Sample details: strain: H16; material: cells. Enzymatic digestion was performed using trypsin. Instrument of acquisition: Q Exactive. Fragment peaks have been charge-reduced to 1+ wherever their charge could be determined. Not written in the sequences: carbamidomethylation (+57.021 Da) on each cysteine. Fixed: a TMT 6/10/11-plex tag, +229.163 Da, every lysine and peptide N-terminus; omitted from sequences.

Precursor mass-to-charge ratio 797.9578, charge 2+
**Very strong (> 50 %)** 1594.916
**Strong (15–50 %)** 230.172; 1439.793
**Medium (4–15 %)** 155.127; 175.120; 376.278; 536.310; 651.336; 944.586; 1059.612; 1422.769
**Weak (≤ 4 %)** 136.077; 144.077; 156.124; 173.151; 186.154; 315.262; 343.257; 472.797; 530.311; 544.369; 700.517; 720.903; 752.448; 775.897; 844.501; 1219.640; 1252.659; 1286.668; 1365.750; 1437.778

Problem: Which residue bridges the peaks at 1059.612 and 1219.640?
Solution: Gap: 160.028 | Match: cysteine (C) with carbamidomethylation | Residue mass: 160.031

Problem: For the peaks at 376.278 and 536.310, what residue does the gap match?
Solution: The spacing of 160.032 matches cysteine (C) with carbamidomethylation, whose residue mass is 160.031.

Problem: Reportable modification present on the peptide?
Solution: No, nothing to report.

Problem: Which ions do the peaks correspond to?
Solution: {"230.172": "intact tag", "315.262": "a1", "343.257": "b1", "376.278": "y1", "472.797": "b4(2+)", "530.311": "b5(2+)", "536.310": "y2", "651.336": "y3", "700.517": "b2", "944.586": "b4", "1059.612": "b5", "1219.640": "b6", "1252.659": "y6", "1594.916": "prec"}

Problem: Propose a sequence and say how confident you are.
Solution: LKEDDCK
P(correct): 0.99